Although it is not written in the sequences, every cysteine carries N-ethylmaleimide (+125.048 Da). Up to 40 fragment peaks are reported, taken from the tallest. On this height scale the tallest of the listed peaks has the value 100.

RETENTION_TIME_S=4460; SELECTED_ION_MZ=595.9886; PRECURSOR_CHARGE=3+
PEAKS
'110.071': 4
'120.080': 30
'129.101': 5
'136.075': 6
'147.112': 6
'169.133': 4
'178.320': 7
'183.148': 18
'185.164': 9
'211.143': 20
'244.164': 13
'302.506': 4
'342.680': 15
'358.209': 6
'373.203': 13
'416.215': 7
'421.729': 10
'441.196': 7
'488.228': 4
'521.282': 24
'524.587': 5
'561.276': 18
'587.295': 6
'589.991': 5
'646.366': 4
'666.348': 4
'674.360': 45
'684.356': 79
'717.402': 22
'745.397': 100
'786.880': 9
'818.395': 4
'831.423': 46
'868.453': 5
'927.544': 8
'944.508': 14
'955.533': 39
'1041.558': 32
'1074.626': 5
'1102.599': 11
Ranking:
- RFEAGLAPLFPVDEPK (very strong, 99%)
Precursor error: -1.2 ppm; Explained intensity: 89%; Backbone bonds with an ion: 11 of 15; Protein match: Required for respiratory growth protein 9, mitochondrial (FGENESH: predicted gene_18.74, A0A0K3CS48); Location: 242-257; Species: Rhodotorula toruloides; Order taken from the database: R1-G5
Interpreted peaks:
745.397: b7
684.356: y6
831.423: y7
674.360: b6
955.533: b9
1041.558: y9
120.080: F immonium
521.282: y9²⁺
717.402: a7
211.143: internal PL
561.276: b5
183.148: internal PL-CO
342.680: y6²⁺
944.508: y8
373.203: y3
244.164: y2
1102.599: b10
421.729: b8²⁺
441.196: internal PVDE
416.215: y7²⁺
147.112: y1
358.209: internal PLF
587.295: y5
129.101: y1-H2O
488.228: y4
646.366: a6
666.348: y6-H2O

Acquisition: The study covers Yarrowia lipolytica and Rhodotorula toruloides. Sample details: strain: IFO0880; material: cells; method: label-free data-dependent acquisition, Orbitrap Fusion Lumos. Cleaved with trypsin. The technique used to fragment the peptides was HCD.